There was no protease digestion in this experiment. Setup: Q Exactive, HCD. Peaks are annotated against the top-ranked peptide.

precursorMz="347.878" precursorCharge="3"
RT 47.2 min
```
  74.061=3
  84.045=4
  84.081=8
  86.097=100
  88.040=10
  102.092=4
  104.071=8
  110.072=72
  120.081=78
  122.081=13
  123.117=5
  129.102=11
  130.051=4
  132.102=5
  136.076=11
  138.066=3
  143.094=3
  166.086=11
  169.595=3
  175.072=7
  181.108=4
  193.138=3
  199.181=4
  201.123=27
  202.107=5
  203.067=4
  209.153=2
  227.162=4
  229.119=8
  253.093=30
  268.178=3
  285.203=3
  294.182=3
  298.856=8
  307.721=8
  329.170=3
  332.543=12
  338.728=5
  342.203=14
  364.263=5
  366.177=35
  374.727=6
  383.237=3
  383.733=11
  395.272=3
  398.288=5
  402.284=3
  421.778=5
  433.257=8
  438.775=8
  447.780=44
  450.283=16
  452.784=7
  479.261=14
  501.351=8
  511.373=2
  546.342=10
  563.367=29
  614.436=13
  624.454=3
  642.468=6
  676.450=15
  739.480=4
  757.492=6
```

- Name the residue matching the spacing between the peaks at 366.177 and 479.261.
  The two peaks differ by 113.084; this matches leucine or isoleucine (L/I), residue mass 113.084.

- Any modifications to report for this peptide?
  The answer is no.

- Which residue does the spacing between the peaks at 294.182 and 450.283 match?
  Peak-to-peak difference 156.101; matches arginine (R), residue mass 156.101.

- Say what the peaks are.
  y1 (166.086); y2 (294.182); y3 (450.283); y4 (563.367); y5 (676.450); y5²⁺ (338.728); y6²⁺ (395.272); y7²⁺ (452.784); b2 (253.093); b3 (366.177); b4 (479.261); b6²⁺ (374.727); b7²⁺ (438.775); y3-NH3 (433.257); y4-NH3 (546.342); p-NH3³⁺ (342.203); internal DI-CO (201.123); internal DI (229.119); internal RK (285.203); internal IRK (398.288); internal LIRK (511.373); immonium K-NH3 (84.081); immonium L/I (86.097); immonium D (88.040); immonium H (110.072); immonium F (120.081)

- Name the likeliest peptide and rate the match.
  #1 HDILIRKF - 99%